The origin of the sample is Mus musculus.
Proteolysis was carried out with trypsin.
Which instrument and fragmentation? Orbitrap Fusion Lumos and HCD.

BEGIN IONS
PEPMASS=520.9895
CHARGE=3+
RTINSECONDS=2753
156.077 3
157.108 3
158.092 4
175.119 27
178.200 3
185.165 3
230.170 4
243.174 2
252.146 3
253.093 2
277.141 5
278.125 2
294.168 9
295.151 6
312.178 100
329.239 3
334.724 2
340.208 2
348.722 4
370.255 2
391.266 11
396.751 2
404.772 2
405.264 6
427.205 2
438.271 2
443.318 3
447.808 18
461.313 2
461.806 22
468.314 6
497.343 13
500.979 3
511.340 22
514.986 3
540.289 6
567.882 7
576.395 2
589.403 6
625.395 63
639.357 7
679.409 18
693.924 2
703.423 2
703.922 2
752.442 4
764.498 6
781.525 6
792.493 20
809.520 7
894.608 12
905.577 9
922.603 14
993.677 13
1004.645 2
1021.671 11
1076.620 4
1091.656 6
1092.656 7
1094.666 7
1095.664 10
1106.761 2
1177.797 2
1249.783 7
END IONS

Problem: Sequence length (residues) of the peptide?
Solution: Residue count: 12.

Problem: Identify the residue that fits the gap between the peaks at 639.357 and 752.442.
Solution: Observed 113.085, residue mass 113.084, matched to leucine or isoleucine (L/I).

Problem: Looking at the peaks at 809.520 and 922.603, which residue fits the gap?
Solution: For a gap of 113.083, the match is leucine or isoleucine (L/I), with residue mass 113.084.

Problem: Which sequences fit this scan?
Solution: [+229.1629]-VRPGGLLVIDHR
Confidence: 99%
Runners-up: -

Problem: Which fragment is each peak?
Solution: [(157.108, "y1-H2O"), (158.092, "y1-NH3"), (175.119, "y1"), (230.170, "cleaved tag"), (243.174, "b2++"), (253.093, "DH internal"), (294.168, "y2-H2O"), (295.151, "y2-NH3"), (312.178, "y2"), (329.239, "b1"), (340.208, "b5-NH3++"), (348.722, "b5++"), (396.751, "b6-NH3++"), (405.264, "b6++"), (427.205, "y3"), (438.271, "PGGLL internal"), (461.806, "b7++"), (468.314, "b2-NH3"), (511.340, "b8++"), (514.986, "parent-H2O+++"), (540.289, "y4"), (567.882, "b9++"), (625.395, "b10++"), (639.357, "y5"), (679.409, "b5-NH3"), (693.924, "b11++"), (752.442, "y6"), (781.525, "a6"), (792.493, "b6-NH3"), (809.520, "b6"), (894.608, "a7"), (905.577, "b7-NH3"), (922.603, "b7"), (993.677, "a8"), (1004.645, "b8-NH3"), (1021.671, "b8"), (1076.620, "y10"), (1249.783, "b10")]